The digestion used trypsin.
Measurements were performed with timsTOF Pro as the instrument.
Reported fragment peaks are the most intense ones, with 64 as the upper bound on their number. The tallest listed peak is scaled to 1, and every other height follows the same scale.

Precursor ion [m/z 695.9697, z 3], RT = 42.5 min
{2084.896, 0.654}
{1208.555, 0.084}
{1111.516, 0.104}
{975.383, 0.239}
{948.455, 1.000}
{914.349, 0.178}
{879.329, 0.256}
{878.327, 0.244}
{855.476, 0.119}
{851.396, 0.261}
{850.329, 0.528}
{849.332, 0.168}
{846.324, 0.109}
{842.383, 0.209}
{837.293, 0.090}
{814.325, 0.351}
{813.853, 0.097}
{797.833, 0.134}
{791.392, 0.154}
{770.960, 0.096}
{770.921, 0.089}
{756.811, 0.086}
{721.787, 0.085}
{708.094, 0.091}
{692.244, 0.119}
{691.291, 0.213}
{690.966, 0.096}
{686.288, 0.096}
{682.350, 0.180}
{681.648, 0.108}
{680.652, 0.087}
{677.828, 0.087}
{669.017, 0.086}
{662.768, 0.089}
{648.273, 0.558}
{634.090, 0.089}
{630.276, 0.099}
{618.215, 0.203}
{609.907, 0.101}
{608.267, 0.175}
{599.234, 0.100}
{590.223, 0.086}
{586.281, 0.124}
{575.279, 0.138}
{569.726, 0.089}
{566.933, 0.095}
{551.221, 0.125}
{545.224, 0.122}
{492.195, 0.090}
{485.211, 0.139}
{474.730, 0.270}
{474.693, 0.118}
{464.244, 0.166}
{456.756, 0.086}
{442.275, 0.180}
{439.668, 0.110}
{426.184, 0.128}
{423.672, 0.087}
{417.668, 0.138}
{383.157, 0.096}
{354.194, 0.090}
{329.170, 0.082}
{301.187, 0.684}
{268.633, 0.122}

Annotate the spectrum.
{"301.187": "y3", "439.668": "b6²⁺", "464.244": "y4", "474.730": "y8²⁺", "485.211": "internal PYSH", "545.224": "b4", "551.221": "internal YSHY", "569.726": "b8²⁺", "608.267": "internal PYPYS", "618.215": "internal HM[Oxidation]M[Oxidation]W", "648.273": "internal PYSHY", "692.244": "b5", "850.329": "a6", "851.396": "y7", "878.327": "b6", "879.329": "b6 isotope", "948.455": "y8", "975.383": "b7", "1111.516": "y9", "1208.555": "y10"}

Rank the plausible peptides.
YPHM[Oxidation]M[Oxidation]WPYPYSHYPGK [99%]

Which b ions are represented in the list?
b4, b5, b6, b7 and b8.

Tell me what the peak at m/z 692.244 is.
The peak at m/z 692.244 is b5: the first 5 residues (YPHMM), charge 1+.